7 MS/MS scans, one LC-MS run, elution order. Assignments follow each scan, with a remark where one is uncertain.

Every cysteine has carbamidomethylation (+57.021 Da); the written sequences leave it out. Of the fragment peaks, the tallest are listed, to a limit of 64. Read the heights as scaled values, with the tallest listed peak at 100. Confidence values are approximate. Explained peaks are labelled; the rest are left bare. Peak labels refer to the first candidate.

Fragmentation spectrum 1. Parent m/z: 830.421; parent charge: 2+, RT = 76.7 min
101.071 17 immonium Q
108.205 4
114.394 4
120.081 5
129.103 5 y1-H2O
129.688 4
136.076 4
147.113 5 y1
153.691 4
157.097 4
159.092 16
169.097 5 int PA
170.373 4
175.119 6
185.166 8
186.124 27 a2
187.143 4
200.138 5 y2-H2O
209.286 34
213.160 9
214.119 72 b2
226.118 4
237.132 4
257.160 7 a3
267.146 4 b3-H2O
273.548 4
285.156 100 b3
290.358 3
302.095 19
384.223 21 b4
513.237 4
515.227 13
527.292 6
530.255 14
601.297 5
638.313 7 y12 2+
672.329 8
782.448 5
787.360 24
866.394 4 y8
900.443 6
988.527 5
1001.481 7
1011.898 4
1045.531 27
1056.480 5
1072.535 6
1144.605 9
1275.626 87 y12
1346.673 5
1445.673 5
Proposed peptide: NVAVPALQGMTETEAK via the M+1 peak
Estimated probability: 65%
Other candidates: none

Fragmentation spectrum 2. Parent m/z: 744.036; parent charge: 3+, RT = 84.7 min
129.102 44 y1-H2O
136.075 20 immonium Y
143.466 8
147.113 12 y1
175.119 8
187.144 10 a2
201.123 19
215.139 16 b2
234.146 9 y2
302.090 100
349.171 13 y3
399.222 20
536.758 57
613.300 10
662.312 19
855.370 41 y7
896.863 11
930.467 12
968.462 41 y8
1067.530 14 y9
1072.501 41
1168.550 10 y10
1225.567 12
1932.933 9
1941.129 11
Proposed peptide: TLKPTTNSSMTVLDDYIDSK via the M+1 peak
Estimated probability: 85%
Other candidates: none
Elemental formula: C95H157N23O36S | Theoretical neutral mass: 2228.0882 Da | Residues the ladder does not order: T1-L2, K3-M10, D14-I17

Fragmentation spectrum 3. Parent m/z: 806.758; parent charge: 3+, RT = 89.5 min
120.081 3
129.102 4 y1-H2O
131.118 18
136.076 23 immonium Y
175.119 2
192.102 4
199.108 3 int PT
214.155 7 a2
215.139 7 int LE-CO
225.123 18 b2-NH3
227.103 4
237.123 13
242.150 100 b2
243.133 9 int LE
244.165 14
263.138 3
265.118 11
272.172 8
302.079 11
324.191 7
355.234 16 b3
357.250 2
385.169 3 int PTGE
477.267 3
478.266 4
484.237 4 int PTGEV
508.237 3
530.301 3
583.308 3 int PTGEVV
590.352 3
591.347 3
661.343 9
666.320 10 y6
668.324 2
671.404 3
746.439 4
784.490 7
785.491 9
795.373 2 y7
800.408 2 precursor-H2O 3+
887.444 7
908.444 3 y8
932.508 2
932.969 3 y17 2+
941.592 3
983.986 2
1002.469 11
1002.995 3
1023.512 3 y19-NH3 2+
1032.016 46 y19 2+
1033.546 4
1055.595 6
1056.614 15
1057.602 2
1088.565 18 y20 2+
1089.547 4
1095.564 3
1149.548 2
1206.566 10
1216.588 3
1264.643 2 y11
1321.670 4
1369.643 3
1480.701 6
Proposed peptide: LQLPTGEVVTDEKVLEGYGQNK via the M+1 peak
Estimated probability: 90%
Other candidates: none
Elemental formula: C106H173N27O37 | Theoretical neutral mass: 2416.2486 Da | Residues the ladder does not order: L1-Q2, P4-T5, G6-D11, E12-V14, G17-K22

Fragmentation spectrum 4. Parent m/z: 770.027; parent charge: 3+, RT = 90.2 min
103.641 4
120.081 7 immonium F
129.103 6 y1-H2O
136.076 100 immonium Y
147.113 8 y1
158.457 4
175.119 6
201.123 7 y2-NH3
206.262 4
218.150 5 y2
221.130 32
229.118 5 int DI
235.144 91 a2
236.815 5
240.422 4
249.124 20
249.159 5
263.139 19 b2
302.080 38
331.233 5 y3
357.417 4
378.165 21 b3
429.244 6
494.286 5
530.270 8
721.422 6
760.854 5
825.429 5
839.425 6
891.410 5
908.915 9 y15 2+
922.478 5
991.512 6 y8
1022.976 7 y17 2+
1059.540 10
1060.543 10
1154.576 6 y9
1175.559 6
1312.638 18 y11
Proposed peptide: YVDIDNFQGTYQMTHYLAK via the M+1 peak
Estimated probability: 98%
Other candidates: none
Elemental formula: C105H151N25O32S | Theoretical neutral mass: 2306.0678 Da | Residues the ladder does not order: Y1-V2, D5-Q8, G9-T10, Q12-Y16

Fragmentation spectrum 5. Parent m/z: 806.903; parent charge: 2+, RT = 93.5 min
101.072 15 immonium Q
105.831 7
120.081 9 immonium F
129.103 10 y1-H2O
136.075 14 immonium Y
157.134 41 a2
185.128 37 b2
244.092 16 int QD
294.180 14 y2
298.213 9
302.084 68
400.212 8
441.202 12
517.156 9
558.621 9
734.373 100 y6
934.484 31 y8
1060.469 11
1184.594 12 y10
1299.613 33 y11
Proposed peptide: ALQDSYSLPLDDFK via the M+1 peak
Estimated probability: 90%
Other candidates: none
Elemental formula: C73H110N16O25 | Theoretical neutral mass: 1610.7828 Da | Residues the ladder does not order: A1-L2, S5-Y6, S7-L8, P9-D12, F13-K14

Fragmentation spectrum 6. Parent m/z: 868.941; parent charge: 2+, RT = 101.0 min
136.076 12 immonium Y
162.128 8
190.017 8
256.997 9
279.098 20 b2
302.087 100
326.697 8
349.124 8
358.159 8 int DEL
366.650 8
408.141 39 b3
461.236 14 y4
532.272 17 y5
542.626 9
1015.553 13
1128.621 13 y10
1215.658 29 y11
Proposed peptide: YDELSLEQILAGEQK via the M+1 peak
Estimated probability: 99%
Other candidates: none
Elemental formula: C76H122N18O28 | Theoretical neutral mass: 1734.8676 Da | Residues the ladder does not order: Y1-D2, L6-L10, G12-K15

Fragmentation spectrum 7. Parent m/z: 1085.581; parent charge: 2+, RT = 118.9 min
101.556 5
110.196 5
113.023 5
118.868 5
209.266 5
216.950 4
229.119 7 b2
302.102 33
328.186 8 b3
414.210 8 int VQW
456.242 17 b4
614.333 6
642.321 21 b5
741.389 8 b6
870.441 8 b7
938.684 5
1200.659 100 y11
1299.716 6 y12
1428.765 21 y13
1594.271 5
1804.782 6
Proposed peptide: DIVQWVEVPSLDNTTALIR via the M+1 peak
Estimated probability: 90%
Other candidates: none
Elemental formula: C97H157N25O31 | Theoretical neutral mass: 2168.1477 Da | Residues the ladder does not order: D1-I2, P9-R19

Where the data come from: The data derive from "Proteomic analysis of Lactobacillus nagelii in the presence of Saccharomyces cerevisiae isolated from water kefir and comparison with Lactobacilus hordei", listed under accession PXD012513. Sample details: organism: Liquorilactobacillus hordei; strain: TMW 1.1822; material: whole culture cells; treatment: none (single culture); time: 10 hour; medium: water kefir medium. For digestion, trypsin was used. Tandem mass spectra were obtained on Q Exactive HF by means of HCD fragmentation.